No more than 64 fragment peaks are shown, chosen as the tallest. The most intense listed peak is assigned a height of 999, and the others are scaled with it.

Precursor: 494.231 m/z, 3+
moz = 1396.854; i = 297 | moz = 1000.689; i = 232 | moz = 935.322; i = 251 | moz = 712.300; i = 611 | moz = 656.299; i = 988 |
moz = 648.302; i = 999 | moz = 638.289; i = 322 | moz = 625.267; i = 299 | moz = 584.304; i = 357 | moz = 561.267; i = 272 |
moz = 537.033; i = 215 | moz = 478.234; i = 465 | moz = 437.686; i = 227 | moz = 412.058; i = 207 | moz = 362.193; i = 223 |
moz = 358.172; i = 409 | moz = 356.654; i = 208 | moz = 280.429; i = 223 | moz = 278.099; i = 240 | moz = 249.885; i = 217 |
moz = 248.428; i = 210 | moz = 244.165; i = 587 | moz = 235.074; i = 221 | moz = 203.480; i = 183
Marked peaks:
- y2, 244.165
- y4, 478.234
- y5, 625.267
- y6, 712.300
- y6++, 356.654
- b3, 358.172
- b7, 656.299
- y5-CH4SO, 561.267
- y6-CH4SO, 648.302
- b7-H2O, 638.289
- int(SM[+15.9949]), 235.074
Putative IDs: {"KNDPGGSLSM[+15.9949]SM[+15.9949]PK": "90%"}
Elemental formula: C59H101N17O23S2 | Explained intensity: 64% | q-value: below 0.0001 | From protein: N-acetylmuramoyl-L-alanine amidase (CT1225, Q8KD30) | Order taken from the database: K1-D3, P4-S7, S11-M12, P13-K14

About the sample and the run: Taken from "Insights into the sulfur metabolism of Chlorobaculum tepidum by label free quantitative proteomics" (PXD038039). The sample is from Chlorobaculum tepidum TLS. Sample details: material: whole cell lysate; time: 40 hours post incubation. For digestion, trypsin was used. Fragmentation method: HCD.